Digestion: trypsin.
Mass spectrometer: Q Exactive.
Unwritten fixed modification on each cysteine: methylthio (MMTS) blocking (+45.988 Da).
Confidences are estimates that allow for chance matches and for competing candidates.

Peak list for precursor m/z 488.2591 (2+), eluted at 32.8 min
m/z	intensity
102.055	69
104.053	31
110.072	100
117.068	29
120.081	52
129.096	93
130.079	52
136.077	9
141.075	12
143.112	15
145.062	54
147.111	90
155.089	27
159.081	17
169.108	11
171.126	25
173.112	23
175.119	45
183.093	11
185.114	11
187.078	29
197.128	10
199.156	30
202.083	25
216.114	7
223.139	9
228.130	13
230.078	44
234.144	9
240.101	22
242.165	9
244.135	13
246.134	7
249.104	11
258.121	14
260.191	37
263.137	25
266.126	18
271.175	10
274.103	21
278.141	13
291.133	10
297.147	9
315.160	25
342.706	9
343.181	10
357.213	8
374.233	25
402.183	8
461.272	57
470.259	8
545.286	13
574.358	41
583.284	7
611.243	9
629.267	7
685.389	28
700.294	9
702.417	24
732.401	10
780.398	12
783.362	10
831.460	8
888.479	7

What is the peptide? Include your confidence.
SGEQLSNIK
How sure: 0.99
Next best: n/a

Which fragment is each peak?
immonium E: 102.055
a2: 117.068
b2: 145.062
y1: 147.111
b3: 274.103
y6-H2O++: 342.706
y3-NH3: 357.213
y3: 374.233
y4: 461.272
y5: 574.358
y6-NH3: 685.389
y6: 702.417
y7: 831.460
y8: 888.479

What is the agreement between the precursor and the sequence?
Computed m/z 488.2589, giving +0.4 ppm error.

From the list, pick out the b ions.
b2 and b3.

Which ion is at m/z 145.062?
The peak at m/z 145.062 belongs to b2, i.e. the first 2 residues (SG), charge 1+.